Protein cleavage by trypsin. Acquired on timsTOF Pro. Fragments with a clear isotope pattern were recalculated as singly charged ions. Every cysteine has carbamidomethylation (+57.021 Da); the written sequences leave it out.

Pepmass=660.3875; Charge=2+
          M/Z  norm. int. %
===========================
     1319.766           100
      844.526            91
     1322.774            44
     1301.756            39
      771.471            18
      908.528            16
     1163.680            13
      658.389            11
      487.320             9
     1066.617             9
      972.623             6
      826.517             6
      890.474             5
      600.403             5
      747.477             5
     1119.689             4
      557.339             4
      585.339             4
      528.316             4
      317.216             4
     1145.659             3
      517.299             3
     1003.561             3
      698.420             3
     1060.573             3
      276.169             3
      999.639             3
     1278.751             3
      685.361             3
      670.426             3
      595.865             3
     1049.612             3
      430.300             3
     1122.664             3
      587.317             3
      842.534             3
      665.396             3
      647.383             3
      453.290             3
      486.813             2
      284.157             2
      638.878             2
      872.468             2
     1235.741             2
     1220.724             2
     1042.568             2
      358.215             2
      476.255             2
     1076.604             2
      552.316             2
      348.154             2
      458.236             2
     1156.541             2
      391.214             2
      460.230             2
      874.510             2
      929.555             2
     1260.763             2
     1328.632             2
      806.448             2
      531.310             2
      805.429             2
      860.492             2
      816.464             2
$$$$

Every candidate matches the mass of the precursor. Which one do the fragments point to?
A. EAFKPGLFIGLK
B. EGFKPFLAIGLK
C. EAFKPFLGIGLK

C

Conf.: 0.99
Fragment assignments: y3 at 317.216, b3 at 348.154, y4 at 430.300, b4-H2O at 458.236, b4 at 476.255, y9^2 at 486.813, y5 at 487.320, internal PFLGI at 528.316, internal PFLGIG at 585.339, y11^2 at 595.865, y6 at 600.403, y7 at 747.477, y8 at 844.526, b8-H2O at 872.468, b8 at 890.474, y9 at 972.623, b9 at 1003.561, b10-H2O at 1042.568, b10 at 1060.573, y10 at 1119.689, parent at 1319.766